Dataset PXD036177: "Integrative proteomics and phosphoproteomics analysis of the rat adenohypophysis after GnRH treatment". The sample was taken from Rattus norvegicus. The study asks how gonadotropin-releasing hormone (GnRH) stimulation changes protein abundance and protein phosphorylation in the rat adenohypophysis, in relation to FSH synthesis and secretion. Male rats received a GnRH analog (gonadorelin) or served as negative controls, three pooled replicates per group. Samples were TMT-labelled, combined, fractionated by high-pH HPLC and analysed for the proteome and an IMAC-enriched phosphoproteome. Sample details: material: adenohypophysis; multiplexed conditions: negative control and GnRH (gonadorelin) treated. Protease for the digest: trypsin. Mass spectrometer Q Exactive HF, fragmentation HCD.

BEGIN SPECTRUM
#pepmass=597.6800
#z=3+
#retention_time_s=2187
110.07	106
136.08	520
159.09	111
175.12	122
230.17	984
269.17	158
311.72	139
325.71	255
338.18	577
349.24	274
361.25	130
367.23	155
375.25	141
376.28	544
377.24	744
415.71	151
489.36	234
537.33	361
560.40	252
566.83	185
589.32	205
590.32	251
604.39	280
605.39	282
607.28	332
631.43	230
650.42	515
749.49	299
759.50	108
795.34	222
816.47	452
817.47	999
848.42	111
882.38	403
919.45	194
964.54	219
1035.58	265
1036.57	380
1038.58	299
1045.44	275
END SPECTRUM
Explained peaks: y(1) at 376.28, y(2) at 489.36, y(3) at 560.40, y(4) at 631.43, y(5) at 759.50, b(6) at 848.42, b(7) at 919.45, cleaved tag at 230.17
Call: [TMT6plex]-QGNM[Oxidation]TAALQAALK[TMT6plex] [0.90]
Precursor error: +3.1 ppm
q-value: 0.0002
Order not shown by the fragments: Q1-A6
Probable second peptide in the scan: [TMT6plex]-HIGLVYSGMGPDYR, charge 3, m/z 598.65; its peaks: y(1) at 175.12, y(2) at 338.18, b(3) at 537.33, y(5) at 607.28, b(4) at 650.42, b(5) at 749.49, y(7) at 795.34, y(8) at 882.38, y(9) at 1045.44